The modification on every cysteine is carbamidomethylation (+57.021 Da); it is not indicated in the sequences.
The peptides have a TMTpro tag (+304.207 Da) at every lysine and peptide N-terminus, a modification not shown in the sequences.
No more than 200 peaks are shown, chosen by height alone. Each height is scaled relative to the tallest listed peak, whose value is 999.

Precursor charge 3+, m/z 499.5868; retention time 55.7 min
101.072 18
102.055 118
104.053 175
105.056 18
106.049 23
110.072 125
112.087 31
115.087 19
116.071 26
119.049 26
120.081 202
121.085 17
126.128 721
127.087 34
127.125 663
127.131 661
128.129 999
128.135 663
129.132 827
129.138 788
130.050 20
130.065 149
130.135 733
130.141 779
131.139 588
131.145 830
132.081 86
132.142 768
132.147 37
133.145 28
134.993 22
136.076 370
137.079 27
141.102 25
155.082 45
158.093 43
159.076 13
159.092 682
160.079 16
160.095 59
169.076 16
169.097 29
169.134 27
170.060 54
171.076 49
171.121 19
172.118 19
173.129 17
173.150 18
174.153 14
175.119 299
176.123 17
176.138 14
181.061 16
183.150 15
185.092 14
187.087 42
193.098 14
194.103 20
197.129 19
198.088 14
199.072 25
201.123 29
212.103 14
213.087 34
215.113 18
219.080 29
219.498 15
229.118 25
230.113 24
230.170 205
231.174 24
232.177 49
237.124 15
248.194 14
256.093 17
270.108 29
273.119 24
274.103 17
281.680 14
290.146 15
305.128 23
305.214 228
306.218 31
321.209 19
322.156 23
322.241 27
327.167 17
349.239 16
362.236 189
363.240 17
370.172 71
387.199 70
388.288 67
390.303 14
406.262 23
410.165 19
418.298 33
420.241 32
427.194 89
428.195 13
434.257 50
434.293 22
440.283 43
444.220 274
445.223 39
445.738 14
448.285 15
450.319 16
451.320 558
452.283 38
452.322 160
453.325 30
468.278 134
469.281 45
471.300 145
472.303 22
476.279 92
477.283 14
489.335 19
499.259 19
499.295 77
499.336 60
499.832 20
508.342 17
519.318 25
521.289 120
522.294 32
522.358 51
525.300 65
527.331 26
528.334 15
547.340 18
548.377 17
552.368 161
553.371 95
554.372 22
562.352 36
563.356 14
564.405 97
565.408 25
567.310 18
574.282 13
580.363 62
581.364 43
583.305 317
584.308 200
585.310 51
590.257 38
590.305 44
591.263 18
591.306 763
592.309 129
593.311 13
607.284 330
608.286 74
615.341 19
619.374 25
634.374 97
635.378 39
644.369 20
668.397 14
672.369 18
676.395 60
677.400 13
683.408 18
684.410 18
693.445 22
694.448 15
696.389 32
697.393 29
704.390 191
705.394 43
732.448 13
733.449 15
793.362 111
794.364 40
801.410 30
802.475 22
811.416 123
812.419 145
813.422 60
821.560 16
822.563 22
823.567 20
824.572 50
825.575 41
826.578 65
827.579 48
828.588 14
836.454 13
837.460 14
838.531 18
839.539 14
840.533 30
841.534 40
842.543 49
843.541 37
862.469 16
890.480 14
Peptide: GNDLWYGPDR (confidence 99%)
Formula: C61[13C]7H98N16[15N]2O20
Calculated monoisotopic mass: 1495.7380 Da
Error: +0.4 ppm
Explained intensity: 68%
Bond coverage: 9 of 9
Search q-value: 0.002
Protein: Chlorophyll a-b binding protein 3, chloroplastic (LHCB3, Q9S7M0)
Location: 43-52
Marked peaks:
175.12: y(1)
290.15: y(2)
387.20: y(3)
194.10: y(3)(2+)
444.22: y(4)
607.28: y(5)
793.36: y(6)
362.24: b(1)
476.28: b(2)
591.31: b(3)
704.39: b(4)
158.09: y(1)-NH3
273.12: y(2)-NH3
370.17: y(3)-NH3
427.19: y(4)-NH3
590.26: y(5)-NH3
574.28: b(3)-NH3
448.29: a(2)
676.40: a(4)
127.09: internal-GP-CO
155.08: internal-GP
185.09: internal-PD-CO
201.12: internal-DL-CO
213.09: internal-PD
229.12: internal-DL
270.11: internal-GPD
112.09: Imm-R-NH3
136.08: Imm-Y
159.09: Imm-W
305.21: tag ion
126.13: reporter
127.13: reporter
127.13: reporter
128.13: reporter
128.14: reporter
129.13: reporter
129.14: reporter
130.14: reporter
130.14: reporter
131.14: reporter
131.15: reporter
132.14: reporter
132.15: reporter
133.15: reporter
137.08: Imm-Y iso1
160.10: Imm-W iso1
176.12: y(1) iso1
306.22: tag ion iso1
363.24: b(1) iso1
428.20: y(4)-NH3 iso1
445.22: y(4) iso1
477.28: b(2) iso1
591.26: y(5)-NH3 iso1
592.31: b(3) iso1
593.31: b(3) iso2
608.29: y(5) iso1
677.40: a(4) iso1
705.39: b(4) iso1
794.36: y(6) iso1

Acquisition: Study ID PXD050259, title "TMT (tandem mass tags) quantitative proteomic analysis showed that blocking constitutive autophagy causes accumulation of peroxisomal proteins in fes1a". The sample was sourced from Arabidopsis thaliana. Conditions of this sample: material: seedlings; medium: MS solid medium. The protein sample was treated with trypsin for digestion. Peptides were fragmented with HCD and the spectra were recorded on Q Exactive HF.